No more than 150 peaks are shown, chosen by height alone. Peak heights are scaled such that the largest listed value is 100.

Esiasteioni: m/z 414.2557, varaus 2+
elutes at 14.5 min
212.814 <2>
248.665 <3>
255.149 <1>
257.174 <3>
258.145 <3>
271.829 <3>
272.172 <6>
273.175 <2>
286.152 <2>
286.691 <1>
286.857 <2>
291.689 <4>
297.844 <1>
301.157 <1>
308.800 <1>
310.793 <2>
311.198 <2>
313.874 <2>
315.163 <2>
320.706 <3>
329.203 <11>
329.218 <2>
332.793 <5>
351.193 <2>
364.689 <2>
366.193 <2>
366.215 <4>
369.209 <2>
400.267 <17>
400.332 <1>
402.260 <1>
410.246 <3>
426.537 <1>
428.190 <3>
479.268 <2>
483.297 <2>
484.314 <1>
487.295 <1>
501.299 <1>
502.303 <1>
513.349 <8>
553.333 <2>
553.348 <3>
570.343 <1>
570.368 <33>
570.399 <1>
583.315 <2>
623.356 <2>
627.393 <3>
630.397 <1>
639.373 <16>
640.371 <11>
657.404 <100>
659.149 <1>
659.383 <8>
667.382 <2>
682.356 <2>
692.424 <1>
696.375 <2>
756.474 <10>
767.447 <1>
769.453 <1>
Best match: AVSGIKPR
P(correct): 99%
Modifications: none | Chemical formula: C36H66N12O10 | Monoisotopic mass: 826.5025 Da | Precursor mass error: -6.8 ppm | Share of listed intensity explained: 63% | Bonds covered: 6 of 7 | Protein match: GTPase Obg/CgtA (cgtA, B8GYI7) | Taxon: Caulobacter vibrioides | Observed mass: 826.497 Da
Matched peaks:
248.665 → y(4)-17(2+)
255.149 → y(2)-17
257.174 → y(4)(2+)
258.145 → b(3)
272.172 → y(2)
273.175 → y(2) 13C
315.163 → b(4)
329.203 → y(6)(2+)
400.267 → y(3)
410.246 → b(5)-18
513.349 → y(4)
553.348 → y(5)-17
570.368 → y(5)
657.404 → y(6)
756.474 → y(7)

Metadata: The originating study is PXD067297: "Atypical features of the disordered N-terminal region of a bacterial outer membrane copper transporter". The material is from Caulobacter vibrioides NA1000. Sample details: strain: NA1000; medium: PYE. Cleavage enzyme: trypsin. These spectra were measured on timsTOF Pro.